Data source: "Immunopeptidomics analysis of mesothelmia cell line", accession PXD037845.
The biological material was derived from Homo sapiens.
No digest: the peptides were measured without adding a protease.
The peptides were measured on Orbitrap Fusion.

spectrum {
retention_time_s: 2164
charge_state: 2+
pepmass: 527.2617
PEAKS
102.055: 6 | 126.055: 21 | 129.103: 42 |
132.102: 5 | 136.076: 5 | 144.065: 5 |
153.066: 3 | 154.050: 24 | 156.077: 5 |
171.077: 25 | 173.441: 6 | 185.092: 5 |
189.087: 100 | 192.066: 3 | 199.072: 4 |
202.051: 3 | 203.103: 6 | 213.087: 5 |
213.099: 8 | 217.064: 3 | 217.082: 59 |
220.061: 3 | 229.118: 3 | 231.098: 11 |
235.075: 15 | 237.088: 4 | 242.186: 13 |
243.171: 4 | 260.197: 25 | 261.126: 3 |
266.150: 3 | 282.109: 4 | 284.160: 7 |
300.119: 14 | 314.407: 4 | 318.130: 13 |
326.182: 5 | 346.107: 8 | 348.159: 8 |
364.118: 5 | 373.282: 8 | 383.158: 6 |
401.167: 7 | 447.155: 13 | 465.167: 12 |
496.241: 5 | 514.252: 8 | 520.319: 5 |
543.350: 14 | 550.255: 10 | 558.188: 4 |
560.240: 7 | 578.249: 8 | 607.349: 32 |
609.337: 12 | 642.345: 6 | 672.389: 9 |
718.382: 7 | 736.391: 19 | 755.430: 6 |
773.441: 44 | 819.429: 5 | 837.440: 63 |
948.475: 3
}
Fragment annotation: 132.10 = y_1, 260.20 = y_2, 373.28 = y_3, 520.32 = y_4, 607.35 = y_5, 736.39 = y_6, 837.44 = y_7, 217.08 = b_2, 318.13 = b_3, 242.19 = y_2-H2O, 243.17 = y_2-NH3, 543.35 = y_5-CH4SO, 672.39 = y_6-CH4SO, 718.38 = y_6-H2O, 773.44 = y_7-CH4SO, 819.43 = y_7-H2O, 948.48 = y_8-H2O, 199.07 = b_2-H2O, 300.12 = b_3-H2O, 189.09 = a_2, 203.10 = int. ET-CO, 213.09 = int. ET-H2O, 217.06 = int. SM[Oxidation]-H2O, 231.10 = int. ET, 235.08 = int. SM[Oxidation], 261.13 = int. M[Oxidation]L, 346.11 = int. ESM[Oxidation]-H2O, 348.16 = int. SM[Oxidation]L, 364.12 = int. ESM[Oxidation], 465.17 = int. TESM[Oxidation], 102.06 = immonium E
Peptide call: SETESM[Oxidation]LKI, 99%
PTMs: oxidation on M6
Error: +2.7 ppm
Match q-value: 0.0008
Taxon: Homo sapiens
Precursor neutral mass: 1052.509 Da
Residues whose order the peaks leave open: S1-E2